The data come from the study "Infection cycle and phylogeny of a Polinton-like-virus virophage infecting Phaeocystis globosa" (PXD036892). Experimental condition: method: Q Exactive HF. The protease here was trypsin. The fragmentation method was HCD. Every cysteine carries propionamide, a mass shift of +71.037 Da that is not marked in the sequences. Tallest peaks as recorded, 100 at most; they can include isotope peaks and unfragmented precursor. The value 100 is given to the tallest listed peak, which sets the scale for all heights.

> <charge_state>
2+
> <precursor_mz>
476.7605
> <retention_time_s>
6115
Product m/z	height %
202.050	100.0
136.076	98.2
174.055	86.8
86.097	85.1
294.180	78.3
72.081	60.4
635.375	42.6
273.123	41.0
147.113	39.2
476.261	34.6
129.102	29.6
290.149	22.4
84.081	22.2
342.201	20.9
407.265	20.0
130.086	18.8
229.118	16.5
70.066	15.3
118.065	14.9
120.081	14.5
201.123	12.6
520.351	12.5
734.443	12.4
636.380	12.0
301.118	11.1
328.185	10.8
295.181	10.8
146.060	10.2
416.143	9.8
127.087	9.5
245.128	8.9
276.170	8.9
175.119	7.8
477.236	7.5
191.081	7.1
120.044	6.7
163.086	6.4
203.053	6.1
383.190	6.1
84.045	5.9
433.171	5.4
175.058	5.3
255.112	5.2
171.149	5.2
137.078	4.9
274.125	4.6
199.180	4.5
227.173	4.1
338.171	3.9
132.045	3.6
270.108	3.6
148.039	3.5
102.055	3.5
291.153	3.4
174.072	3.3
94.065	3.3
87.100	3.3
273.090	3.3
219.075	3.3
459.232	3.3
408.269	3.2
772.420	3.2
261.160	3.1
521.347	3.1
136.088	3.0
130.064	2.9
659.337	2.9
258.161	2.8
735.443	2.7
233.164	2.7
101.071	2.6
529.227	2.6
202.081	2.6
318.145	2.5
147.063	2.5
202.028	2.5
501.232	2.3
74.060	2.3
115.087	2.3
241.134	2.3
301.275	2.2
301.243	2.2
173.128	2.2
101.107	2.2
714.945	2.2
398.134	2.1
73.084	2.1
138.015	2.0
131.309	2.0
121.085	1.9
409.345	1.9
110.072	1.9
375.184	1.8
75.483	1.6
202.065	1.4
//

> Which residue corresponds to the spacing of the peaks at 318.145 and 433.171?
It works out to 115.026, which fits aspartate (D) (residue mass 115.027).

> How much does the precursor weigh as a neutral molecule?
The expression (m/z − 1.00728) × 2 evaluates to 951.506 Da.

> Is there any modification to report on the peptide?
Yes, the peptide bears dioxidation on W1.

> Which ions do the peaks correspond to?
147.113 [y_1], 294.180 [y_2], 407.265 [y_3], 520.351 [y_4], 635.375 [y_5], 734.443 [y_6], 318.145 [b_2], 433.171 [b_3], 659.337 [b_5], 129.102 [y_1-18], 130.086 [y_1-17], 276.170 [y_2-18], 191.081 [a_1], 290.149 [a_2], 328.185 [int VDL], 342.201 [int DLI], 72.081 [immonium V], 84.081 [immonium K-17], 86.097 [immonium L/I], 101.107 [immonium K], 120.081 [immonium F], 73.084 [immonium V 13C], 87.100 [immonium L/I 13C], 121.085 [immonium F 13C], 291.153 [a_2 13C], 295.181 [y_2 13C], 408.269 [y_3 13C], 636.380 [y_5 13C], 735.443 [y_6 13C]

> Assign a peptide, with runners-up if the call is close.
W(diox)VDLIFK (90%)

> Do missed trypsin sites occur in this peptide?
No, none.

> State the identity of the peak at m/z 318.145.
The ion b_2 accounts for m/z 318.145: the first 2 residues (WV), charge 1+.